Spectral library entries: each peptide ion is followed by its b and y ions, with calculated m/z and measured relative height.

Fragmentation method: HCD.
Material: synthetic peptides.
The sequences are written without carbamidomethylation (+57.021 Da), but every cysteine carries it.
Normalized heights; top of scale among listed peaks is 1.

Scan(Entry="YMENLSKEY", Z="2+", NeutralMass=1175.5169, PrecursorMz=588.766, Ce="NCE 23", mz_values=[182.081,295.111,311.124,424.154,433.707,439.219,441.714,498.229,507.234,526.251,538.197,639.335,651.281,738.313,753.378,866.408,882.420,995.450,1013.461], intensity_values=[0.41,0.61,0.11,0.19,0.01,0.17,0.04,0.24,0.11,0.49,0.10,0.17,0.16,0.05,0.34,0.11,1.00,0.30,0.21], ion=["y1","b2","y2","b3","b7++","y3","y7++","b8++","y8++","y4","b4","y5","b5","b6","y6","b7","y7","b8","y8"])

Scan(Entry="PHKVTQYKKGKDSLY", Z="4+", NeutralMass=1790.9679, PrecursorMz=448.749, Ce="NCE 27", mz_values=[182.081,235.119,370.885,405.721,470.933,491.777,499.944,519.959,537.639,565.646,682.341], intensity_values=[0.61,0.14,0.05,0.02,0.02,0.04,0.09,0.05,1.00,0.21,0.02], ion=["y1","b2","b9+++","y7++","b12+++","b8++","b13+++","y13+++","b14+++","y14+++","y6"])

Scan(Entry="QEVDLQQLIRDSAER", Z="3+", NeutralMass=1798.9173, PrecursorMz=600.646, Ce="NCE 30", mz_values=[175.119,258.108,357.177,367.183,423.725,462.231,480.267,544.296,577.258,608.326,664.868,669.854,713.370,722.381,771.915,836.437], intensity_values=[0.07,0.09,0.03,0.06,0.06,0.06,0.08,0.25,0.02,0.53,0.50,0.01,0.04,1.00,0.65,0.12], ion=["y1","b2","b3","y6++","y7++","y4","y8++","y9++","y5","y10++","y11++","b11++","b12++","y12++","y13++","y14++"])

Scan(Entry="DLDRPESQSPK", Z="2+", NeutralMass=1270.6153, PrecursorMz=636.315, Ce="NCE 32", mz_values=[147.113,229.118,244.166,331.198,344.145,459.256,464.746,471.220,500.246,514.736,522.259,546.288,563.262,578.801,597.299,675.331,726.342,772.384,813.374,941.432,1028.464,1043.512], intensity_values=[0.11,0.07,1.00,0.23,0.02,0.01,0.39,0.03,0.13,0.04,0.03,0.11,0.01,0.46,0.01,0.01,0.14,0.16,0.06,0.21,0.61,0.02], ion=["y1","b2","y2","y3","b3","y4","y8++","b8++","b4","b9++","y9++","y5","b10++","y10++","b5","y6","b6","y7","b7","b8","b9","y9"])

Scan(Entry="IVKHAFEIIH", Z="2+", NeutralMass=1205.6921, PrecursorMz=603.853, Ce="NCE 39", mz_values=[156.077,213.160,269.161,382.245,413.235,433.730,497.777,511.287,549.351,658.356,729.393,825.462,866.452,938.546], intensity_values=[1.00,0.03,0.17,0.03,0.01,0.08,0.01,0.02,0.03,0.03,0.04,0.04,0.03,0.02], ion=["y1","b2","y2","y3","b7++","y7++","y8++","y4","b5","y5","y6","b7","y7","b8"])

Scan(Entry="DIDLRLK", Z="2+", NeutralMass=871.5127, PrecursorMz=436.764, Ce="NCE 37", mz_values=[147.113,229.118,260.197,265.195,322.708,344.145,379.250,416.298,529.382,613.330,644.409], intensity_values=[0.08,0.13,0.06,0.02,0.04,0.04,0.04,0.09,0.66,0.06,1.00], ion=["y1","b2","y2","y4++","y5++","b3","y6++","y3","y4","b5","y5"])

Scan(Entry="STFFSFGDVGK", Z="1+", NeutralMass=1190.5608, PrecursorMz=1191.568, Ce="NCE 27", mz_values=[303.203,336.155,418.230,475.251,483.224,570.256,622.320,709.352,717.324,856.420,889.373,988.441,1003.488,1045.463], intensity_values=[0.25,0.11,0.23,0.80,0.17,0.11,0.62,0.82,0.19,0.41,1.00,0.80,0.36,0.25], ion=["y3","b3","y4","y5","b4","b5","y6","y7","b6","y8","b8","b9","y9","b10"])

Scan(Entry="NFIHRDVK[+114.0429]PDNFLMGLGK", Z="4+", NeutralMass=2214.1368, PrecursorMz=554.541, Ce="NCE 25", mz_values=[147.113,204.134,253.144,262.119,309.686,317.218,374.240,375.203,383.220,446.230,484.244,505.280,533.267,546.281,562.802,570.962,614.321,614.642,618.364,652.016,668.363,668.841,701.039,716.884,725.863,765.433,799.397,855.939,879.476,882.458], intensity_values=[0.06,0.08,0.06,0.05,0.07,0.04,0.31,0.03,0.04,0.03,0.03,1.00,0.21,0.05,0.04,0.07,0.08,0.05,0.38,0.12,0.03,0.10,0.02,0.07,0.19,0.10,0.60,0.16,0.04,0.03], ion=["y1","y2","y5++","b2","y6++","y3","y4","b3","y7++","b10+++","b11+++","y5","b12+++","y10++","b8++","b13+++","y15+++","b14+++","y6","y16+++","b5","b10++","y17+++","y12++","b11++","y7","b12++","b13++","y8","b7"])

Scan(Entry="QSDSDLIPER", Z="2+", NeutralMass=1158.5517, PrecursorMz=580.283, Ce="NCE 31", mz_values=[175.119,216.098,304.162,331.125,401.214,514.298,533.184,627.382,646.268,742.409,829.441,944.468,1031.500], intensity_values=[0.14,0.05,0.02,0.01,1.00,0.25,0.01,0.30,0.02,0.14,0.14,0.19,0.10], ion=["y1","b2","y2","b3","y3","y4","b5","y5","b6","y6","y7","y8","y9"])

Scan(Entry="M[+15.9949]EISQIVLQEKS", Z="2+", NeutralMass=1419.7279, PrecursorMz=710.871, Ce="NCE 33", mz_values=[234.145,277.085,363.187,390.169,477.201,491.246,604.330,703.398,718.344,816.483,817.412,944.541,1031.573,1144.657,1273.700], intensity_values=[0.29,1.00,0.22,0.99,0.08,0.28,0.46,0.29,0.10,0.17,0.04,0.09,0.45,0.17,0.03], ion=["y2","b2","y3","b3","b4","y4","y5","y6","b6","y7","b7","y8","y9","y10","y11"])